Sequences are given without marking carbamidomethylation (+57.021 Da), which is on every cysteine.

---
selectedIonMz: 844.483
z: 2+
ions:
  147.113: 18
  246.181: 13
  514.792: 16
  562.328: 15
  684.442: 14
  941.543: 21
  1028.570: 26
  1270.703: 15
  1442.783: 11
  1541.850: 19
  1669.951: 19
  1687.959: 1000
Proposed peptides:
  RVTITIAADSIETAVK (highly likely)
Modified residues: none | Calculated mass: 1686.9516 Da
Ions assigned:
ion	m/z
precursor+	1687.959
b10+	1028.570
b9+	941.543
b15+	1541.850
y1+	147.113
b10++	514.792
b11-H2O++	562.328
b12+	1270.703
b6+	684.442
y2+	246.181
b14+	1442.783

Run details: Cleavage enzyme: trypsin. Instrument used: Orbitrap Fusion Lumos. Note that fragments of known charge are reported as if singly charged.